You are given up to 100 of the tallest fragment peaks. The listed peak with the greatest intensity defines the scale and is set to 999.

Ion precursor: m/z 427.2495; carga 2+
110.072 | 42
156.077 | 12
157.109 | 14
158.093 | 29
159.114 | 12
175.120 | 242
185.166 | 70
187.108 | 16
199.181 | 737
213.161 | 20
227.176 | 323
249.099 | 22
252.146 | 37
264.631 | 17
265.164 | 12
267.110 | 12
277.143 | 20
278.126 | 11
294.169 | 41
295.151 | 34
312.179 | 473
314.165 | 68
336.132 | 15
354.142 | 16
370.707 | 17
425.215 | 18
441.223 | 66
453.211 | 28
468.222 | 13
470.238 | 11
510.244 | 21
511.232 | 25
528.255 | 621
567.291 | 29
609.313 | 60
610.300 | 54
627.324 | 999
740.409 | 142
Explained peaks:
ion	m/z
y1	175.120
y2	312.179
y3	441.223
y4	528.255
y4^2	264.631
y5	627.324
y5^2	314.165
y6	740.409
y6^2	370.707
b2	227.176
y1-H2O	157.109
y1-NH3	158.093
y2-H2O	294.169
y2-NH3	295.151
y4-H2O	510.244
y4-NH3	511.232
y5-H2O	609.313
y5-NH3	610.300
a2	199.181
internal-VS-CO	159.114
internal-LV-CO	185.166
internal-VS	187.108
internal-LV	213.161
internal-EH-H2O	249.099
internal-EH	267.110
internal-SEH-H2O	336.132
internal-SEH	354.142
internal-VSEH	453.211
immonium H	110.072
Putative peptide: LLVSEHR 99%
Molecular formula: C37H64N12O11
Calculated mass: 852.4818 Da
Mass error: +3.2 ppm
Bond coverage: 6 of 6
From protein: Centrosomal protein of 76 kDa (CEP76, Q8TAP6)
Location: 534-540
Taxon: Homo sapiens
Precursor neutral mass: 852.484 Da
Residues whose order the peaks leave open: none

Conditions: Taxonomy: Homo sapiens. Digestion was done with trypsin. Fragmentation: HCD.